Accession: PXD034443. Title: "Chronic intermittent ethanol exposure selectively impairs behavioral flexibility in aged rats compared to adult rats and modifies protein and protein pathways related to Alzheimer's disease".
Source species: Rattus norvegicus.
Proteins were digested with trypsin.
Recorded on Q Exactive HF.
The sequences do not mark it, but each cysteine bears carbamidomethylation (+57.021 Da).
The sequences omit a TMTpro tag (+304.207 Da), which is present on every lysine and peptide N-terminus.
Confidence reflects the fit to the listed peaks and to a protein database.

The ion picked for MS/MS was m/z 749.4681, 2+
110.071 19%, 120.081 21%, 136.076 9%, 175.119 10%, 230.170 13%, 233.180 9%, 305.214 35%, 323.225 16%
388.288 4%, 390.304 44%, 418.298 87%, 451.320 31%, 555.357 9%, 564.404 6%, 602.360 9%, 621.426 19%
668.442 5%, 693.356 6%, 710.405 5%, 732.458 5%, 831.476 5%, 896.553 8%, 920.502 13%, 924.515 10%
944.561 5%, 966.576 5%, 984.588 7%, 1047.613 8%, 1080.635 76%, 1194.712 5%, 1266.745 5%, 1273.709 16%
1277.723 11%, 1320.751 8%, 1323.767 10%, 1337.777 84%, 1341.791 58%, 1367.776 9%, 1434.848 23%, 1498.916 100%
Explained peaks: {"451.320": "y1", "564.404": "y2", "621.426": "y3", "896.553": "y5", "1080.635": "y7", "418.298": "b1", "1047.613": "b7", "732.458": "y4-NH3", "390.304": "a1", "120.081": "Imm-F", "305.214": "whole tag"}
Proposed peptides:
1. IPSFQGLK (firm)
PTMs: only the fixed ones
Elemental formula: C58[13C]14H118N12[15N]4O17
Calculated mass: 1496.9212 Da
Precursor mass error: +0.3 ppm
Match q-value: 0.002
Observed mass: 1496.922 Da
Order not fixed by the main ion series: P2-S3, F4-Q5